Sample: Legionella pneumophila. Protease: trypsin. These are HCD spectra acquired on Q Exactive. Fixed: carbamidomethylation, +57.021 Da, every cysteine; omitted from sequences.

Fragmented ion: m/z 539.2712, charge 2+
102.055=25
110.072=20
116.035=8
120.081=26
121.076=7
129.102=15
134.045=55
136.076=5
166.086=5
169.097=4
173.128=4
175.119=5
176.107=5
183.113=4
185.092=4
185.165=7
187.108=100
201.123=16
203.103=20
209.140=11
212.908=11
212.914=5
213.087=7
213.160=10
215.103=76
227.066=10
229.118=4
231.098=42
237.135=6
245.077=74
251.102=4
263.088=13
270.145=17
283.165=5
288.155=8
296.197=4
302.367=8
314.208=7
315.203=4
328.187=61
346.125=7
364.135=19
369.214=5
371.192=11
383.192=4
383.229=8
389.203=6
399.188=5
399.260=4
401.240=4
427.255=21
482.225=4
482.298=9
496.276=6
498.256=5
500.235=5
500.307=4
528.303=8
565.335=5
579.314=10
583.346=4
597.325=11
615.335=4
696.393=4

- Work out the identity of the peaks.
  134.045 y(1); 263.088 y(2); 364.135 y(3); 215.103 b(2); 328.187 b(3); 427.255 b(4); 528.303 b(5); 615.335 b(6); 116.035 y(1)-H2O; 245.077 y(2)-H2O; 346.125 y(3)-H2O; 597.325 b(6)-H2O; 696.393 b(7)-H2O; 187.108 a(2); 399.260 a(4); 500.307 a(5); 173.128 internal VT-CO; 183.113 internal VT-H2O; 185.165 internal VL-CO; 201.123 internal VT; 203.103 internal TE-CO; 213.087 internal TE-H2O; 213.160 internal VL; 231.098 internal TE; 270.145 internal VTS-H2O; 288.155 internal VTS; 296.197 internal LVT-H2O; 314.208 internal LVT; 389.203 internal TSVT; 401.240 internal LVTS; 102.055 Imm-E

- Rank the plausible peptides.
  DVLVTSVTED (0.99)

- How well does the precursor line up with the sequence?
  With a calculated m/z of 539.2691, the error comes to +3.8 ppm.

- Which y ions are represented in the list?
  y1, y2 and y3.